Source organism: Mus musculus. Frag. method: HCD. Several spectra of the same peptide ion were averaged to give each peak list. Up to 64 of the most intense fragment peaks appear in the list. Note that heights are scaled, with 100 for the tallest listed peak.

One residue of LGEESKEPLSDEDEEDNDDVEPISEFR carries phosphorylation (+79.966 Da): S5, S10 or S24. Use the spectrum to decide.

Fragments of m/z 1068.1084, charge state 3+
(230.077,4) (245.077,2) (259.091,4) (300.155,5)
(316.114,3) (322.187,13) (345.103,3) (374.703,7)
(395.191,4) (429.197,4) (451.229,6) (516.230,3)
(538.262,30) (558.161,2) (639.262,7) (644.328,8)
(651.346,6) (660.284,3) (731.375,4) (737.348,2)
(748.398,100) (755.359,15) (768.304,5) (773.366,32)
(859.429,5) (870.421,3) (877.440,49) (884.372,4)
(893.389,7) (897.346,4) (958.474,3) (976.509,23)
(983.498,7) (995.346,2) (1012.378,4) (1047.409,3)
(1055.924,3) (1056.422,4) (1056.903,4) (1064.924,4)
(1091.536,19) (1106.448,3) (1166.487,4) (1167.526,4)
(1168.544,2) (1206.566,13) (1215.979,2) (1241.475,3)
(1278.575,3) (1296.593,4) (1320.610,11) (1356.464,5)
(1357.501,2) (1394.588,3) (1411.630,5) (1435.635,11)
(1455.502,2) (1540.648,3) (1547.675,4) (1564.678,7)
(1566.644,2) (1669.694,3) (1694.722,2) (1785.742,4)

LGEESKEPLS[Phospho]DEDEEDNDDVEPISEFR, with S10 as the site. S10 accounts for b6 at 644.328, b7 at 773.366 and b9 at 983.498, which S5 cannot do. The signal assigned to y4 at 538.262, y6 at 748.398 and y7 at 877.440 is compatible with S10 and not with S24.

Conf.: 99%
Interpreted peaks: 230.077 (DN internal); 245.077 (DE internal); 259.091 (EE internal); 300.155 (b3); 316.114 (GEE internal); 322.187 (y2); 345.103 (DND internal); 374.703 (y6++); 429.197 (b4); 451.229 (y3); 516.230 (b5); 538.262 (y4); 644.328 (b6); 651.346 (y5); 731.375 (y6-NH3); 748.398 (y6); 755.359 (b7-H2O); 773.366 (b7); 859.429 (y7-H2O); 870.421 (b8); 877.440 (y7); 976.509 (y8); 983.498 (b9); 1064.924 (b19-H3PO4++); 1091.536 (y9); 1166.487 (y20-H3PO4++); 1206.566 (y10); 1296.593 (b12-H3PO4); 1320.610 (y11); 1411.630 (b13-H3PO4); 1435.635 (y12); 1564.678 (y13); 1669.694 (b15-H3PO4)